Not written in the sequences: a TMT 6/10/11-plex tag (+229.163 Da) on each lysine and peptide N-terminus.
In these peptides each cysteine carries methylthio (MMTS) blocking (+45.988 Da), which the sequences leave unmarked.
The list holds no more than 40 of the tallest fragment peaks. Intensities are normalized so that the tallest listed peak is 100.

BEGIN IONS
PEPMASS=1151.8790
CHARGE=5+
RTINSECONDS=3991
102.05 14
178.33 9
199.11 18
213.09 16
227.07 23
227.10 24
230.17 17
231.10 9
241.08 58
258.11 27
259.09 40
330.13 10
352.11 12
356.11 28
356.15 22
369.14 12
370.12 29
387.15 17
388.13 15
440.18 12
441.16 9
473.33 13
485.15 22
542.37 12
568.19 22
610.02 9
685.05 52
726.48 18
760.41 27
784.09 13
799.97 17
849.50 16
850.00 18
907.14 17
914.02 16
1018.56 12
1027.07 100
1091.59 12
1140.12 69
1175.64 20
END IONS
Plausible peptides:
1. M[+15.9949]S[+79.9663]DEET[+79.9663]EQVEEQY[+79.9663]EEEEEAQEEEVQEEEEVQEEEKPRPK | low
Annotated peaks: y10^2+i at 850.00, y4 at 726.48, whole tag at 230.17, y9^2 at 799.97, y11^2 at 914.02, y10^2 at 849.50, immonium E at 102.05, y2 at 473.33, y5^2 at 542.37

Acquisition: Taxonomy: Mus musculus. Recorded for this sample: strain: C57BL/6J; material: quadriceps muscle; extract: TiO2 phosphopeptide enrichment (acetyl-lysine flow-through); sex: male; mixed groups: young, aged, aged + Corylin, pooled reference. Peptides were generated by digestion with trypsin. The instrument in this experiment was Orbitrap Fusion Lumos.